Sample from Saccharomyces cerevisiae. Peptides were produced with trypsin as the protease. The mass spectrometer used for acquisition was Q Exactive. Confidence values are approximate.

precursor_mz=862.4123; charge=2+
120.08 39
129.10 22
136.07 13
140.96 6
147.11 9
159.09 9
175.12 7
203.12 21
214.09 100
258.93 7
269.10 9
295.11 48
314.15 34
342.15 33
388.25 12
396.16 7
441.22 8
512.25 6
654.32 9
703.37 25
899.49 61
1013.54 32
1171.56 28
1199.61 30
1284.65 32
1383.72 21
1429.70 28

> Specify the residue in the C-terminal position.
Lysine, symbol K.

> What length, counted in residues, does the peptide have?
Residues: 14.

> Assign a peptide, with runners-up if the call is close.
#1 FM(ox)TEWNPVWEAAVK (99%)

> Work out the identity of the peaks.
mz,ion
120.08,immonium F
129.10,y1-H2O
147.11,y1
159.09,immonium W
295.11,b2
388.25,y4
396.16,b3
512.25,int(PVWE)
654.32,int(PVWEAA)
703.37,y6
899.49,y8
1013.54,y9
1199.61,y10
1429.70,y12

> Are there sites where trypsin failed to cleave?
None present.